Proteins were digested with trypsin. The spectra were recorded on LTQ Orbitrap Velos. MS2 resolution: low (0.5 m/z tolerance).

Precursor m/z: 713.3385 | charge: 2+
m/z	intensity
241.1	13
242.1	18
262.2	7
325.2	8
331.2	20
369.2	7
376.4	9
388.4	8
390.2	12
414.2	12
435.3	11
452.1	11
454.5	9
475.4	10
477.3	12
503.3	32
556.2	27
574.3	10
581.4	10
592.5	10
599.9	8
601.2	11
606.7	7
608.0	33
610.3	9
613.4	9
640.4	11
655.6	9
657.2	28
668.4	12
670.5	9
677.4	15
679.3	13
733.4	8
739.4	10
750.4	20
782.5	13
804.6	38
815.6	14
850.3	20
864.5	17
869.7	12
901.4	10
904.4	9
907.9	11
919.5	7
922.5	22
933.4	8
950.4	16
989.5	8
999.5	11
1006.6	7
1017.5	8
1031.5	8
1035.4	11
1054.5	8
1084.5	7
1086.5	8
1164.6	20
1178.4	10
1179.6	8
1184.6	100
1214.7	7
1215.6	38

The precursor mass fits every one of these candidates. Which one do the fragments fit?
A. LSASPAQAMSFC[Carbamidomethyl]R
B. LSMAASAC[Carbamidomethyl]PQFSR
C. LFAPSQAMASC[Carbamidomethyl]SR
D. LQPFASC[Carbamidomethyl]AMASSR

(D)

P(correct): 95%
Identified fragments: 242.1 -> b2, 262.2 -> y2, 331.2 -> y3-18, 435.3 -> y8^2, 657.2 -> y12^2, 782.5 -> y7, 804.6 -> b7, 869.7 -> y8, 922.5 -> y9-18, 989.5 -> b9-17, 1006.6 -> b9, 1164.6 -> b11, 1184.6 -> y11